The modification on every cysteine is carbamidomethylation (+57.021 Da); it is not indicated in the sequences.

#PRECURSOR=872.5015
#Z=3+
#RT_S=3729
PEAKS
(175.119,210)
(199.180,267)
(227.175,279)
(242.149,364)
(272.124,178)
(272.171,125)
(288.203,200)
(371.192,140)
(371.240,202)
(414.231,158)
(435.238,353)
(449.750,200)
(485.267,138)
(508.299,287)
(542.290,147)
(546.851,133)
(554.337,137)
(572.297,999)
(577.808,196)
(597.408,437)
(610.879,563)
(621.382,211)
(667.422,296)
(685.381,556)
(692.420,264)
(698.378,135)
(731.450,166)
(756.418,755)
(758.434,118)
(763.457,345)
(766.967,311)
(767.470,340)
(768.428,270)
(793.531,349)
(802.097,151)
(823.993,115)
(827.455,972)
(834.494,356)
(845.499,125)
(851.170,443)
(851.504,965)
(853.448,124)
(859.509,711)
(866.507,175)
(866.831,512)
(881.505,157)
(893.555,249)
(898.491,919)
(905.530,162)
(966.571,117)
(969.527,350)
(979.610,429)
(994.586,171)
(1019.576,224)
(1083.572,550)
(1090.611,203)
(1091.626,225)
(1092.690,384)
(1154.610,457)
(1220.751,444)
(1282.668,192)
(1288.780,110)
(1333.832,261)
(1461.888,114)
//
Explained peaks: y(1) (175.119), a(2) (199.180), b(2) (227.175), int LQ (242.149), y(2) (288.203), y(3)-CH4SO (371.240), y(7)^2 (414.231), y(3) (435.238), y(8)^2 (449.750), y(9)^2 (485.267), y(4)-CH4SO (508.299), y(10)^2 (542.290), b(9)^2 (546.851), y(4) (572.297), y(11)^2 (577.808), b(5) (597.408), b(10)^2 (610.879), y(5)-CH4SO (621.382), b(11)^2 (667.422), y(5) (685.381), y(6)-CH4SO (692.420), y(13)^2 (698.378), b(12)^2 (731.450), y(6) (756.418), y(7)-CH4SO (763.457), b(13)^2 (766.967), b(13)^2 13C (767.470), b(7) (793.531), b(14)^2 (823.993), y(7) (827.455), y(8)-CH4SO (834.494), prec-CH4SO^3 (851.170), prec-CH4SO^3 13C (851.504), b(15)^2 (859.509), prec-H2O^3 (866.507), prec-NH3^3 (866.831), y(8) (898.491), y(9)-CH4SO (905.530), y(9) (969.527), b(8) (979.610), y(10)-CH4SO (1019.576), y(10) (1083.572), y(11)-CH4SO (1090.611), b(9) (1092.690), y(11) (1154.610), b(10) (1220.751), y(12) (1282.668), b(11) (1333.832), b(12) (1461.888)
Plausible peptides:
1. LLLTRPVWLQLQANAAAALHM[+15.9949]LR: secure
Formula: C119H199N35O29S
Calculated monoisotopic mass: 2614.4894 Da
Error: -2.6 ppm
Matched intensity: 88%
Cleavages seen: 18 of 22
Protein: Ras and Rab interactor 1 (RIN1, Q13671)
Position in protein: 62-84
Protein's organism: Homo sapiens
Precursor neutral mass: 2614.483 Da

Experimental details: Biological source: Homo sapiens. Cleaved with trypsin. Fragmentation | HCD.